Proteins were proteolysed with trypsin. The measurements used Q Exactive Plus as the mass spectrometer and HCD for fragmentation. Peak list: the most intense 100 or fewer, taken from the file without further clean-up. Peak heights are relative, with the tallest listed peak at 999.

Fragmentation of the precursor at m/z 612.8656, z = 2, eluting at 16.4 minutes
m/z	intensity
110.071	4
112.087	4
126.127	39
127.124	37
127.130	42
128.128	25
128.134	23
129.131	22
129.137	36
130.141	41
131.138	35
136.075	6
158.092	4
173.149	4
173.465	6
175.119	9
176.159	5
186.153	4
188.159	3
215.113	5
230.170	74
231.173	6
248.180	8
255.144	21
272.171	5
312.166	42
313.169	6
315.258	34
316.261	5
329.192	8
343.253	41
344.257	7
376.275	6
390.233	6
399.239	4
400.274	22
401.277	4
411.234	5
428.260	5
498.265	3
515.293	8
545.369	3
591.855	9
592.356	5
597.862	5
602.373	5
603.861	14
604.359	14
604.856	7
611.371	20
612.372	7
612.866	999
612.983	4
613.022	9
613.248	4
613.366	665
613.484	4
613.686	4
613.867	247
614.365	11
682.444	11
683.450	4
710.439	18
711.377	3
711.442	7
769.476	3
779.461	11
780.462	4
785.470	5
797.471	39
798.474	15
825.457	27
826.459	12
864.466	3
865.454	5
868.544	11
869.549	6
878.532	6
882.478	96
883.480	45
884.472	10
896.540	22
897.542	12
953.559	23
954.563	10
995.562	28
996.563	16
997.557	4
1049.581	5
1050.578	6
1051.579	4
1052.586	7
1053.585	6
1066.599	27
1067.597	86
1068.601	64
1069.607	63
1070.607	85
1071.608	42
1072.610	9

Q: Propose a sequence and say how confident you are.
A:
1. [TMT6plex]-LGPNVSVGPR, high, 99%

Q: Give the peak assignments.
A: 112.09 -> immonium R-NH3; 126.13 -> tag reporter; 127.12 -> tag reporter; 127.13 -> tag reporter; 128.13 -> tag reporter; 128.13 -> tag reporter; 129.13 -> tag reporter; 129.14 -> tag reporter; 130.14 -> tag reporter; 131.14 -> tag reporter; 158.09 -> y1-NH3+; 175.12 -> y1+; 230.17 -> cleaved tag; 231.17 -> cleaved tag isotope; 255.14 -> y2-NH3+; 272.17 -> y2+; 312.17 -> y3-NH3+; 313.17 -> y3-NH3+ isotope; 315.26 -> a1+; 316.26 -> a1+ isotope; 329.19 -> y3+; 343.25 -> b1+; 344.26 -> b1+ isotope; 400.27 -> b2+; 401.28 -> b2+ isotope; 411.23 -> y4-NH3+; 428.26 -> y4+; 498.27 -> y5-NH3+; 515.29 -> y5+; 603.86 -> p-H2O++; 604.36 -> p-H2O++ isotope; 604.86 -> p-H2O++ 2nd isotope; 612.87 -> p++; 682.44 -> a5+; 683.45 -> a5+ isotope; 710.44 -> b5+; 711.38 -> y7-NH3+; 711.44 -> b5+ isotope; 769.48 -> a6+; 779.46 -> b6-H2O+; 780.46 -> b6-H2O+ isotope; 797.47 -> b6+; 798.47 -> b6+ isotope; 825.46 -> y8+; 826.46 -> y8+ isotope; 864.47 -> y9-H2O+; 865.45 -> y9-NH3+; 868.54 -> a7+; 869.55 -> a7+ isotope; 878.53 -> b7-H2O+; 882.48 -> y9+; 883.48 -> y9+ isotope; 896.54 -> b7+; 897.54 -> b7+ isotope; 953.56 -> b8+; 954.56 -> b8+ isotope

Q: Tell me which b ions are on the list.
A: b1, b2, b5, b6, b7 and b8.

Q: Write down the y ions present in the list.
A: y1, y2, y3, y4, y5, y8 and y9.